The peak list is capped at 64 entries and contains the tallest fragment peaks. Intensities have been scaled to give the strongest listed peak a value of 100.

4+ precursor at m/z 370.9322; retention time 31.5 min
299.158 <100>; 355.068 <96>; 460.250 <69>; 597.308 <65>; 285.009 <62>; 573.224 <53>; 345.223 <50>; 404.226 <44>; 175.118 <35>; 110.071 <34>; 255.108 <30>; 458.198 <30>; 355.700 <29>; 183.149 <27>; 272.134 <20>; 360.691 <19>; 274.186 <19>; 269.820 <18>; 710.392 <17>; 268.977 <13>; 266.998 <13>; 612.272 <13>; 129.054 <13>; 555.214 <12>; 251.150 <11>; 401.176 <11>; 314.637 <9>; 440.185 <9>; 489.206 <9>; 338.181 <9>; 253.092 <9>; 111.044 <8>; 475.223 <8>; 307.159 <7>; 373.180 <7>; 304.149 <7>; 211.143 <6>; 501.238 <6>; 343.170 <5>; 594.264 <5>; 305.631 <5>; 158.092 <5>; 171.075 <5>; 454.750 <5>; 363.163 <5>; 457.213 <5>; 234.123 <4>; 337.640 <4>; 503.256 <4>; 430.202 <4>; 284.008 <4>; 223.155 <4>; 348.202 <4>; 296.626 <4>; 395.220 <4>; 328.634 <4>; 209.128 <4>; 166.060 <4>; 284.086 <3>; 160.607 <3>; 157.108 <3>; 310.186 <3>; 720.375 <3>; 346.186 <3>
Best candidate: DREGDTPLHDAVR [0.99]
Modified residues: none
Error: -4.7 ppm
Explained intensity: 68%
Protein match: Ankyrin repeat domain-containing protein 1 (ANKRD1, Q15327)
Protein's organism: Homo sapiens
Observed mass: 1479.700 Da
Order taken from the database: D1-R2
Labelled peaks:
299.158 <100> "y5²⁺"; 355.068 <96> "none"; 460.250 <69> "y4"; 597.308 <65> "y5"; 285.009 <62> "none"; 573.224 <53> "b5"; 345.223 <50> "y3"; 404.226 <44> "y7²⁺"; 175.118 <35> "y1"; 110.071 <34> "imm(H)"; 255.108 <30> "b2-NH3"; 458.198 <30> "b4"; 355.700 <29> "y6²⁺"; 183.149 <27> "int. PL-CO"; 272.134 <20> "b2"; 360.691 <19> "none"; 274.186 <19> "y2"; 269.820 <18> "y7³⁺"; 710.392 <17> "y6"; 268.977 <13> "none"; 266.998 <13> "none"; 612.272 <13> "none"; 129.054 <13> "none"; 555.214 <12> "b5-H2O"; 251.150 <11> "int. LH"; 401.176 <11> "b3"; 314.637 <9> "none"; 440.185 <9> "b4-H2O"; 489.206 <9> "none"; 338.181 <9> "none"; 253.092 <9> "int. HD"; 111.044 <8> "none"; 475.223 <8> "none"; 307.159 <7> "none"; 373.180 <7> "a3"; 304.149 <7> "none"; 211.143 <6> "int. PL"; 501.238 <6> "none"; 343.170 <5> "int. REG"; 594.264 <5> "none"; 305.631 <5> "none"; 158.092 <5> "y1-NH3"; 171.075 <5> "none"; 454.750 <5> "y8²⁺"; 363.163 <5> "none"; 457.213 <5> "none"; 234.123 <4> "none"; 337.640 <4> "b6²⁺"; 503.256 <4> "y9-H2O²⁺"; 430.202 <4> "a4"; 284.008 <4> "none"; 223.155 <4> "int. LH-CO"; 348.202 <4> "int. PLH"; 296.626 <4> "none"; 395.220 <4> "y7-H2O²⁺"; 328.634 <4> "b6-H2O²⁺"; 209.128 <4> "none"; 166.060 <4> "none"; 284.086 <3> "none"; 160.607 <3> "none"; 157.108 <3> "y1-H2O"; 310.186 <3> "none"; 720.375 <3> "none"; 346.186 <3> "none"

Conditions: The sample was sourced from Homo sapiens. Protease used: trypsin. The method of fragmentation was HCD.